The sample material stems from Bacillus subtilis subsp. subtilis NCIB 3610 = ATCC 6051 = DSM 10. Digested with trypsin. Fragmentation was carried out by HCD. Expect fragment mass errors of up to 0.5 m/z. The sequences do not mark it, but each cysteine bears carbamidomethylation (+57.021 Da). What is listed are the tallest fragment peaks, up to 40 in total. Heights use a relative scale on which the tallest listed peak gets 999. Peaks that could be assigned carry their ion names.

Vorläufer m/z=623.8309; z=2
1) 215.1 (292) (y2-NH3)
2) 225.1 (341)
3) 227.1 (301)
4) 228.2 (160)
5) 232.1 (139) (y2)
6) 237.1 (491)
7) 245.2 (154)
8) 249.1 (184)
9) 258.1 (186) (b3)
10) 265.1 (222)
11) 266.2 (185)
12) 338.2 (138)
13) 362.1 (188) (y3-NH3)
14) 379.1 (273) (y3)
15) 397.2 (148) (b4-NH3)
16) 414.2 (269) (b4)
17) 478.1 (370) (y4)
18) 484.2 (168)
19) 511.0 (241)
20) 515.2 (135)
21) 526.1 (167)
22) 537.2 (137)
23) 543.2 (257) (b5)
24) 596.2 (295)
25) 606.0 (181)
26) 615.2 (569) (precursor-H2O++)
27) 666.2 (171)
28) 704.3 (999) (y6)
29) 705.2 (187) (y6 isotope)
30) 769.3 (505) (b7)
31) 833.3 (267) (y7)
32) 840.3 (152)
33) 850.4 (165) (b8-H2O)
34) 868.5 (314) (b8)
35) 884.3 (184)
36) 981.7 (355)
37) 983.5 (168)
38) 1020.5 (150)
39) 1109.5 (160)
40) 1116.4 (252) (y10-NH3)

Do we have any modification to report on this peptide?
No reportable modification.

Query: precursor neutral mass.
The value is 1245.647 Da, the product of (m/z − 1.00728) and 2.

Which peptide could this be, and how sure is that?
1. LGSREPEVFGR (0.99)

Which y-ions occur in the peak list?
y2, y3, y4, y6 and y7.

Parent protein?
3-dehydroquinate dehydratase (yqhS, P54517), residues 15 to 25.

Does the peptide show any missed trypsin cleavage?
n = 1; after R4.